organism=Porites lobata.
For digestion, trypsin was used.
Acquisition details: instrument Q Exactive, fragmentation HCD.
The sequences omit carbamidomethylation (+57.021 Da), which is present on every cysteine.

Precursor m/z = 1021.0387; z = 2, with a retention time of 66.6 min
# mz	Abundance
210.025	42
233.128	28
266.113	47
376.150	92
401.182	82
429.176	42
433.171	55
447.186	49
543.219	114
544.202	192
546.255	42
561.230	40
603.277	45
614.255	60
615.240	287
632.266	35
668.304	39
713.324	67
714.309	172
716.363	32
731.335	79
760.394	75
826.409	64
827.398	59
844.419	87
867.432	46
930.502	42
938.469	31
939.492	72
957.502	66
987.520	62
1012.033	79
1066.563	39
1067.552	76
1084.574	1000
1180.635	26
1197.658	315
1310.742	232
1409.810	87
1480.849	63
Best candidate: QGPYDAVILPGGLGGSNNLAK
Confidence: 90%
Chemical formula: C90H145N25O29 | Monoisotopic mass: 2040.0640 Da | Mass error: -0.6 ppm | Share of listed intensity explained: 92% | Backbone bonds with an ion: 8 of 20 | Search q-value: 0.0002
Peaks accounted for:
y12: 1084.574
y13: 1197.658
b6-NH3: 615.240
y14: 1310.742
b5-NH3: 544.202
b7-NH3: 714.309
b5-H2O: 543.219
int. PYD: 376.150
b8: 844.419
y15: 1409.810
b7: 731.335
parent-H2O++: 1012.033
y12-NH3: 1067.552
y8: 760.394
b9-H2O: 939.492
b7-H2O: 713.324
b9: 957.502
b8-H2O: 826.409
y16: 1480.849
y11: 987.520
b6-H2O: 614.255
b8-NH3: 827.398
int. GPYD: 433.171
int. PYDA: 447.186
b3-NH3: 266.113
b4-NH3: 429.176
y10: 930.502
int. PYDAV: 546.255
b5: 561.230
y12-H2O: 1066.563
b6: 632.266
y13-NH3: 1180.635